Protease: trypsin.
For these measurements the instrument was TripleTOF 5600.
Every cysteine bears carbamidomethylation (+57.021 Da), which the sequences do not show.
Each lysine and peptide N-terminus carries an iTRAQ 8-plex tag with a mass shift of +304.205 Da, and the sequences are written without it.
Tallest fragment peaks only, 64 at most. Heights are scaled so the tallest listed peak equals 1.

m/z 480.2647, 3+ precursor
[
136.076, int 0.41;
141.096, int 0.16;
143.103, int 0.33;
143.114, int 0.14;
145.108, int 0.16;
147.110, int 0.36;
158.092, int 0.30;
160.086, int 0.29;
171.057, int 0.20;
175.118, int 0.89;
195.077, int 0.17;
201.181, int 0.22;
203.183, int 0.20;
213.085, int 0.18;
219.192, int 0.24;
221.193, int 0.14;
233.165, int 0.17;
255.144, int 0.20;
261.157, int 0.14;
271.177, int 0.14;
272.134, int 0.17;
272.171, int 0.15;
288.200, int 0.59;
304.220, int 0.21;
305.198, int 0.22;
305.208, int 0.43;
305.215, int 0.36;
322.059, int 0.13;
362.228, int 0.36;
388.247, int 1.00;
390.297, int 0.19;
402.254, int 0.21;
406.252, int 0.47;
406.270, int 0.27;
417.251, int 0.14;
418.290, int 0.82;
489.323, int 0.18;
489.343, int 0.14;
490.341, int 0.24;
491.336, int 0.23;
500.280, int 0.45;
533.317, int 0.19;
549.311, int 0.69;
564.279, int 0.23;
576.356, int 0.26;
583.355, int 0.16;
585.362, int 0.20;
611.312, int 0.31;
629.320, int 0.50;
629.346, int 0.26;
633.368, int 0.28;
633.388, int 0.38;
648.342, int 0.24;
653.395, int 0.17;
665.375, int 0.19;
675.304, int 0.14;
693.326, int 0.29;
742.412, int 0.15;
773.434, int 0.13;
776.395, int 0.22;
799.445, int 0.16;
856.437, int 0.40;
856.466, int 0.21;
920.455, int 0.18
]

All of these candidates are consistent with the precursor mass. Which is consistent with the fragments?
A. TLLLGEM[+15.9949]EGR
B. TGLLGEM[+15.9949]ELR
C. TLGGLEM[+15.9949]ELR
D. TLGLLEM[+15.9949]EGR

(C)
The counts of b and y ions that match are 3 for A, 7 for B, 9 for C and 4 for D.

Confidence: near certain
Annotation: y_1 (175.118), y_2 (288.200), y_5-CH4SO (629.320), b_1 (406.252), y_4-CH4SO (500.280), b_4 (633.388), y_1-NH3 (158.092), y_5 (693.326), b_3 (576.356), y_4 (564.279), y_8 (920.455), y_3 (417.251), y_2-NH3 (271.177), y_5-H2O (675.304)